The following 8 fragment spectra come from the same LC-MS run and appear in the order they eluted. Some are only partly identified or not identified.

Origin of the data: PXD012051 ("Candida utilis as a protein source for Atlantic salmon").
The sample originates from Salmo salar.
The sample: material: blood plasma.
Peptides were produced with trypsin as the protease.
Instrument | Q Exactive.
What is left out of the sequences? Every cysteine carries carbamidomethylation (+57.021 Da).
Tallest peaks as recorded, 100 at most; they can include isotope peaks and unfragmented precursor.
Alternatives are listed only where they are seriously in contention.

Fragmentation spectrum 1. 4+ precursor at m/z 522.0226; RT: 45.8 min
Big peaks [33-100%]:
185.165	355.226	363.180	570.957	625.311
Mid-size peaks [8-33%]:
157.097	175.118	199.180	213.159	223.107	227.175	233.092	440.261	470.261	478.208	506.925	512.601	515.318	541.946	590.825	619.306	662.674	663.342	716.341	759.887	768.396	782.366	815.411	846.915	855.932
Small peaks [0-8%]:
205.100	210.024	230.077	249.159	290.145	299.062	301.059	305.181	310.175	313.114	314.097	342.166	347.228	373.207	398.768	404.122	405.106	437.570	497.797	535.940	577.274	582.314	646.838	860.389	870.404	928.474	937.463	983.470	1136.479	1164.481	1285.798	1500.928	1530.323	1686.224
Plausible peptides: {"VLYSSPEEGERELRPAPR": "strong"}
Cleavages seen: 8 of 17
Interpreted peaks: a2 185.165, y6(2+) 355.226, y1 175.118, y13(3+) 512.601, y13-NH3(2+) 759.887, y4 440.261, y15-NH3(2+) 846.915, b2 213.159, y13(2+) 768.396, y17(3+) 662.674, y10(2+) 590.825, y11-NH3(2+) 646.838, y10-NH3(2+) 582.314, y8(2+) 497.797

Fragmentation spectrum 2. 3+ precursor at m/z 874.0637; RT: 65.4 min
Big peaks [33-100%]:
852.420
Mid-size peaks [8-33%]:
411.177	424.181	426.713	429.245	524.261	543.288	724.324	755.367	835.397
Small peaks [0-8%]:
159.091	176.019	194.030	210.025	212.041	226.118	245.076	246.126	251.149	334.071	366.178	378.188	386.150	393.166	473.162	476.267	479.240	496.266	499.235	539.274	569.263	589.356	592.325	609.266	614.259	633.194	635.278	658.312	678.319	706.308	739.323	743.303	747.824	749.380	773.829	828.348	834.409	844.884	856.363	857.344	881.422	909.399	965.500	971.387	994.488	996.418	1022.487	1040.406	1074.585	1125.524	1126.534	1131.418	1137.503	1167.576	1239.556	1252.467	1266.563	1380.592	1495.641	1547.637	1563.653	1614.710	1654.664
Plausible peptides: {"WSHIPQCIDENNCIPPDNPNAK at M+1": "strong"}
Cleavages seen: 14 of 21
Interpreted peaks: y8 852.420, y8(2+) 426.713, b3 411.177, y7 755.367, b4 524.261, y4 429.245, int. PPDN 424.181, y5 543.288, y8-NH3 835.397, int. PQCID 614.259, b3-H2O 393.166, y8-H2O 834.409, a4 496.266, a2 246.126, y9 965.500, int. PQC 386.150, int. PQ 226.118, int. PPDNPN 635.278, b8 1022.487, int. HI 251.149, int. IPQC 499.235, b9 1137.503, y6 658.312, y7(2+) 378.188, imm W 159.091, b7 909.399, int. DE 245.076, int. DENN 473.162, int. PQCIDE 743.303, b10 1266.563, b12(2+) 747.824, int. PDNPNA 609.266, a8 994.488, y10+i 1126.534, b9(2+) 569.263, y10 1125.524, b13 1654.664, b11 1380.592

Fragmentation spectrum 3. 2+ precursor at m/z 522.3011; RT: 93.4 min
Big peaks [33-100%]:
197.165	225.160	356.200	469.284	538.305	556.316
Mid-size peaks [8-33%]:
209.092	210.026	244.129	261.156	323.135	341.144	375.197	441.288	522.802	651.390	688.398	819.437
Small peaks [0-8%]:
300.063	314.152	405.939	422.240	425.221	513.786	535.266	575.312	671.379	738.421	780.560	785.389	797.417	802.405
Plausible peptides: unknown

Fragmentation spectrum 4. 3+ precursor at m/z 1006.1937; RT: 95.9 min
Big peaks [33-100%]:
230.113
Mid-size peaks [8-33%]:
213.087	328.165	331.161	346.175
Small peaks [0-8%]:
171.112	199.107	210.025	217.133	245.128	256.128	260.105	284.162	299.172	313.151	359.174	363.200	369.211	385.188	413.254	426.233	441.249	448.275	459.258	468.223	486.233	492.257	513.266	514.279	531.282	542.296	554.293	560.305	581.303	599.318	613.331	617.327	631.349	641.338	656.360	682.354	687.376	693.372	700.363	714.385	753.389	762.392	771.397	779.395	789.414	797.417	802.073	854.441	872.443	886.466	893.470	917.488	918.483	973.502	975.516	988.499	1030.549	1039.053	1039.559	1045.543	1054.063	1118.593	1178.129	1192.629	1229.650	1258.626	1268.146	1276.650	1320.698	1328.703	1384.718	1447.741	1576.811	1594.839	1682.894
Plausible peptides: not identified

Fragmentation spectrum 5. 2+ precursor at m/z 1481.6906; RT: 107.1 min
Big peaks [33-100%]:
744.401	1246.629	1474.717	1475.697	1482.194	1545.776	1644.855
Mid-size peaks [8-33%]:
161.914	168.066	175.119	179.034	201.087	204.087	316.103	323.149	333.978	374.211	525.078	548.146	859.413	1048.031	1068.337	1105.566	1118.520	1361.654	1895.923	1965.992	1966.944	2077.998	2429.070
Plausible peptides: {"GYAEFSVDQASYVALDKQMDQLEAQR": "strong"}
Cleavages seen: 11 of 25
Protein's organism: Salmo salar
Interpreted peaks: y13 1545.776, y6 744.401, y10 1246.629, y14 1644.855, y12 1474.717, y7 859.413, y9 1118.520, y11 1361.654, y17 1965.992, y3 374.211, int. AE 201.087, y1 175.119

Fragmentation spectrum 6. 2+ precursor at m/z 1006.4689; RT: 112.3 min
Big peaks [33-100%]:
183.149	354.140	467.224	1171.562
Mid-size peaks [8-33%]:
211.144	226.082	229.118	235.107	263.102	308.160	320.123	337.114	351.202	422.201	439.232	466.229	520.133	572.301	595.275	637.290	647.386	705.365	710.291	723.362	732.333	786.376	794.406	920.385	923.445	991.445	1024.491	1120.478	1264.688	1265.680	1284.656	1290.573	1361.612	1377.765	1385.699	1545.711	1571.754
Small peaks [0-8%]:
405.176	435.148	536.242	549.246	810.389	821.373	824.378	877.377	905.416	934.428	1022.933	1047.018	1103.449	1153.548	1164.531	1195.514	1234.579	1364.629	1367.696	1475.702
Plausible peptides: no reliable match
A peptide near this m/z would explain some peaks: EVPLPIAGIEAGMCGPDGVK (2+, m/z 1005.51): b2 229.118, y6 572.301, y7 732.333, y11 1120.478, y14 1361.612, y16 1571.754

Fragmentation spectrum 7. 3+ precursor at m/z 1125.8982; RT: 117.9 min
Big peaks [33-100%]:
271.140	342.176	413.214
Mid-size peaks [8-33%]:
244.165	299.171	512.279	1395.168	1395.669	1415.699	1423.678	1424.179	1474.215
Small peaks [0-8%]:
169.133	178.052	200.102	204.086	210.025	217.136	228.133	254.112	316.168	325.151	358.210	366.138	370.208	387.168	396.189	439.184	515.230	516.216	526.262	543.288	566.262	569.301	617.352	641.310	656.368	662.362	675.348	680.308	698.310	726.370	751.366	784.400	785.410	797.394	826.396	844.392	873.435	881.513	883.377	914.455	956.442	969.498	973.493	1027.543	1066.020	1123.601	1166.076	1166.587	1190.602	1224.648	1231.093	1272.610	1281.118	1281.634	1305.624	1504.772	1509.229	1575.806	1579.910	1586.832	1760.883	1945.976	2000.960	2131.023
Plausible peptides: none found

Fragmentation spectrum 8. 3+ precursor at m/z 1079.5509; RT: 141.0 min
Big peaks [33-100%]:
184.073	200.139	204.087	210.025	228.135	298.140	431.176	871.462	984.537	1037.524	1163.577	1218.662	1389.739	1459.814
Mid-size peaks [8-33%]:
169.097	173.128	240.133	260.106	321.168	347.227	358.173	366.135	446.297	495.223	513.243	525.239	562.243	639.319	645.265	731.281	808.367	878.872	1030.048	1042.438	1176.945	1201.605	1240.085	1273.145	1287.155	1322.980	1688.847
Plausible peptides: no peptide assigned